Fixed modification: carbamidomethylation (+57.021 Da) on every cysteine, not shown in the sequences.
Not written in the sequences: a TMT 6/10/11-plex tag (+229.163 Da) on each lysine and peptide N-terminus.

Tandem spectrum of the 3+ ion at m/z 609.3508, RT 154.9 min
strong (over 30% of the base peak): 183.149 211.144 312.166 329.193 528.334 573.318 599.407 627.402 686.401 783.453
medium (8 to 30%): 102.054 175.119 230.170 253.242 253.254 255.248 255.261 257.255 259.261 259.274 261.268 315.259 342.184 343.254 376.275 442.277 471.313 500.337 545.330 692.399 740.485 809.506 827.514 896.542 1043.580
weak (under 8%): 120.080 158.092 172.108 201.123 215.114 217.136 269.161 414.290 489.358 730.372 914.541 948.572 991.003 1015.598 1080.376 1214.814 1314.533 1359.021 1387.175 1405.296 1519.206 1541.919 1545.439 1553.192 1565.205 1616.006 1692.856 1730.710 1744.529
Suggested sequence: LQGVLSSEPLMLPGR
Estimated probability: 0.99
Calculated monoisotopic mass: 1825.0334 Da
Mass error: -1.6 ppm
Explained intensity: 73%
Bond coverage: 13 of 14
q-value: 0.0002
Protein match: NAD(P) transhydrogenase, mitochondrial (MGAL_10B079845, A0A8B6HSX3)
Location: 744-758
Organism: Mytilus galloprovincialis
Precursor neutral mass: 1825.031 Da
Order not shown by the fragments: P13-G14
Explained peaks:
b3 528.334
b4 627.402
y7 783.453
y5 573.318
a4 599.407
y3-NH3 312.166
int. PL 211.144
y3 329.193
int. PL-CO 183.149
y6 686.401
b5 740.485
intact tag 230.170
int. PLM 342.184
b1 343.254
b2 471.313
y4 442.277
b6 827.514
b7-H2O 896.542
y1 175.119
imm E 102.054
b6-H2O 809.506
a1 315.259
a3 500.337
b7 914.541
y2-NH3 215.114
int. LS 201.123
y1-NH3 158.092

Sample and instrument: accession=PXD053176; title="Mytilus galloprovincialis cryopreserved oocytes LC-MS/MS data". Sample from Mytilus galloprovincialis. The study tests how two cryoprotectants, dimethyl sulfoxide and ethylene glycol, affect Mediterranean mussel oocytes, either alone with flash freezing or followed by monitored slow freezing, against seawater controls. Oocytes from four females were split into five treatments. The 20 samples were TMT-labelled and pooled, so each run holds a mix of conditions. The sample: material: oocytes; multiplexed conditions: seawater control, DMSO 1.5 M, ethylene glycol 1.5 M, each cryoprotectant with flash freezing or monitored slow freezing; fraction: 7. For digestion, trypsin was used. Tandem mass spectra were obtained on LTQ Orbitrap Elite.